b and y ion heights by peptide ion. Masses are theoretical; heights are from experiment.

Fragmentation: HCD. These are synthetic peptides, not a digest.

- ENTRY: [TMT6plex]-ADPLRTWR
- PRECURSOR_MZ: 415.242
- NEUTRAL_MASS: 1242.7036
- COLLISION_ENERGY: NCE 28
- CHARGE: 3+
"ProductMz","int","label"
"175.119","6","y1"
"301.207","5","b1"
"309.677","1","y4++"
"361.198","2","y2"
"366.219","1","y5++"
"391.740","1","b5++"
"414.746","100","y6++"
"416.234","76","b2"
"462.246","6","y3"
"513.287","5","b3"
"626.371","2","b4"

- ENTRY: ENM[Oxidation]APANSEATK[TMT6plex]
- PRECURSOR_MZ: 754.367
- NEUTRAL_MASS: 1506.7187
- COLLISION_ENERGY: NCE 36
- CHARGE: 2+
"ProductMz","int","label"
"244.093","11","b2"
"376.276","17","y1"
"391.128","25","b3"
"462.165","3","b4"
"477.323","22","y2"
"523.788","21","y8++"
"548.361","30","y3"
"677.403","16","y4"
"764.435","29","y5"
"878.478","24","y6"
"949.515","12","y7"
"1046.568","100","y8"
"1117.605","10","y9"

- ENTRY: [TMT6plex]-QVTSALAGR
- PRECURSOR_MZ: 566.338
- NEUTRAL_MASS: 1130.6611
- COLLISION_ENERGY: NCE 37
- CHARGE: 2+
"ProductMz","int","label"
"175.119","65","y1"
"232.140","11","y2"
"303.178","12","y3"
"358.229","75","b1"
"416.262","8","y4"
"457.297","28","b2"
"487.299","8","y5"
"558.345","26","b3"
"574.331","17","y6"
"645.377","32","b4"
"675.378","46","y7"
"716.414","100","b5"
"774.447","70","y8"
"829.498","54","b6"
"900.535","30","b7"
"957.557","23","b8"

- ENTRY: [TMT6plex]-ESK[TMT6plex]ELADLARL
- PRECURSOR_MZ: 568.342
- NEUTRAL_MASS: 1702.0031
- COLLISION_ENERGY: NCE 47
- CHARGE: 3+
"ProductMz","int","label"
"132.102","3","y1"
"288.203","5","y2"
"359.240","55","y3"
"402.255","8","b3++"
"446.245","6","b2"
"466.776","35","b4++"
"472.324","44","y4"
"523.318","18","b5++"
"558.837","10","b6++"
"587.351","4","y5"
"616.350","100","b7++"
"658.388","14","y6"
"672.892","7","b8++"
"708.411","6","b9++"
"771.472","5","y7"
"786.461","1","b10++"
"900.515","2","y8"
"932.545","1","b4"
"1231.693","1","b7"

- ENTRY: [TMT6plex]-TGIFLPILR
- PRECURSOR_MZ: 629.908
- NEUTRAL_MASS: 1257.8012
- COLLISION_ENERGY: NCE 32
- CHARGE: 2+
"ProductMz","int","label"
"175.119","100","y1"
"288.203","6","y2"
"331.218","31","b1"
"388.239","17","b2"
"498.340","22","y4"
"501.323","35","b3"
"611.424","9","y5"
"648.392","55","b4"
"758.492","19","y6"
"761.476","78","b5"
"858.529","3","b6"
"871.576","5","y7"
"928.598","26","y8"
"971.613","27","b7"
"1084.697","17","b8"

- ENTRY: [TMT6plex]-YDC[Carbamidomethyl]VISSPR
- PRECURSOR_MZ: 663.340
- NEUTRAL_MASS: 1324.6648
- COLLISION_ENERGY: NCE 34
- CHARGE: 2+
"ProductMz","int","label"
"175.119","10","y1"
"272.172","8","y2"
"359.204","4","y3"
"393.234","19","b1"
"446.236","4","y4"
"508.260","100","b2"
"559.320","3","y5"
"658.388","3","y6"
"668.291","11","b3"
"767.360","16","b4"
"818.419","84","y7"
"880.444","11","b5"
"933.446","24","y8"
"967.476","9","b6"
"1054.508","8","b7"
"1151.560","2","b8"

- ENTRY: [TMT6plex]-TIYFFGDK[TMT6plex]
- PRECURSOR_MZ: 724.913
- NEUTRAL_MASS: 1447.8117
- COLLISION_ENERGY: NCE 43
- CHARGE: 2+
"ProductMz","int","label"
"331.218","100","b1"
"376.276","43","y1"
"444.302","49","b2"
"491.303","5","y2"
"548.324","14","y3"
"607.365","30","b3"
"695.393","10","y4"
"754.434","8","b4"
"842.461","5","y5"
"901.502","1","b5"
"1005.524","3","y6"
"1073.551","1","b7"

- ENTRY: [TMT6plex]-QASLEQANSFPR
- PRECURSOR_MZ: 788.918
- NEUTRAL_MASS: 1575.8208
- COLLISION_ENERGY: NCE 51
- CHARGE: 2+
"ProductMz","int","label"
"175.119","59","y1"
"272.172","39","y2"
"358.229","96","b1"
"419.240","7","y3"
"429.266","61","b2"
"506.272","7","y4"
"516.298","100","b3"
"620.315","2","y5"
"629.382","44","b4"
"691.352","2","y6"
"758.425","44","b5"
"819.411","2","y7"
"886.483","11","b6"
"957.520","2","b7"

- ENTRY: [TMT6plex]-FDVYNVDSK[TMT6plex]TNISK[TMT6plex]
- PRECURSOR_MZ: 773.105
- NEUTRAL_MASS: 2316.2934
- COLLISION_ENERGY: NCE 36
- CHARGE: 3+
"ProductMz","int","label"
"376.276","18","y1"
"377.239","9","b1"
"463.308","27","y2"
"492.266","59","b2"
"574.874","5","y6++"
"576.392","9","y3"
"591.334","23","b3"
"618.390","100","y7++"
"675.903","14","y8++"
"690.435","14","y4"
"725.438","5","y9++"
"754.397","14","b4"
"763.916","14","b9++"
"782.459","14","y10++"
"791.482","18","y5"
"814.440","5","b10++"
"863.991","18","y11++"
"868.440","18","b5"
"871.462","18","b11++"
"913.525","23","y12++"
"928.004","9","b12++"
"967.509","9","b6"
"971.038","14","y13++"
"971.520","18","b13++"
"1082.536","68","b7"
"1235.772","5","y7"
"1350.799","9","y8"